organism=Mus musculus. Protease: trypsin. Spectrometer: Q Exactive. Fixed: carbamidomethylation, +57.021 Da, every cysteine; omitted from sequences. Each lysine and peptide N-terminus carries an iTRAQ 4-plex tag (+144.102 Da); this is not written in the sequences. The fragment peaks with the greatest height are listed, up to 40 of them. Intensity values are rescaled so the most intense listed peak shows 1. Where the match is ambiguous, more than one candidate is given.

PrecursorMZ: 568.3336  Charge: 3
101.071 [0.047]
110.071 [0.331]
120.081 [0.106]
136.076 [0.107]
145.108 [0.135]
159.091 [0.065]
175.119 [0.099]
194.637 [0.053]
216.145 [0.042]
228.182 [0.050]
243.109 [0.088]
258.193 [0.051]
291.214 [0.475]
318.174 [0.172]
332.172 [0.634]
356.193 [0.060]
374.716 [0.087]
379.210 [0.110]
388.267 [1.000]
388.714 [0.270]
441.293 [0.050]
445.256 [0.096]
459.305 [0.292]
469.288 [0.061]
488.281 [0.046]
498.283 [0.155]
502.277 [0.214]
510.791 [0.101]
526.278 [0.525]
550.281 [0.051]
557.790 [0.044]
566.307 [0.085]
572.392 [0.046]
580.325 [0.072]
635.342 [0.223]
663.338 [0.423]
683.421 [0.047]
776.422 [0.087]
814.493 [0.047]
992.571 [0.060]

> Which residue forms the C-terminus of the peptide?
It is lysine (K).

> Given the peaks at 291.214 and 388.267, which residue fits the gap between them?
The peaks are 97.053 apart, matching proline (P) with residue mass 97.053.

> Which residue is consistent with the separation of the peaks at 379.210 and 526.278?
Taking the difference yields 147.068, in agreement with phenylalanine (F), residue mass 147.068.

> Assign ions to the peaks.
291.214 y1 +K, 388.267 y2 +P, 194.637 y2++, 459.305 y3 +A, 572.392 y4 +I, 814.493 y6 +NQ, 216.145 b1 +A, 379.210 b2 +Y, 526.278 b3 +F, 663.338 b4 +H, 332.172 b4++, 776.422 b5 +L, 388.714 b5++, 445.256 b6++ +L, 502.277 b7++ +N, 566.307 b8++ +Q, 441.293 y3-H2O, 683.421 y5-NH3, 557.790 b8-NH3++, 498.283 a3, 635.342 a4, 243.109 internal NQ, 356.193 internal LNQ, 101.071 imm(Q), 110.071 imm(H), 120.081 imm(F), 136.076 imm(Y), 145.108 whole tag

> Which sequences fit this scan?
AYFHLLNQIAPK
P(correct): 0.99

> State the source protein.
Plastin-1 (Pls1, Q3V0K9), residues 300 to 311 (other genes whose proteins hold it: 1).

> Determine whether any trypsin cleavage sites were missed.
No site was missed.

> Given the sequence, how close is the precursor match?
Using the theoretical m/z of 568.3343, one obtains an error of -1.2 ppm.

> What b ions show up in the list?
b1, b2, b3, b4, b5, b6, b7 and b8.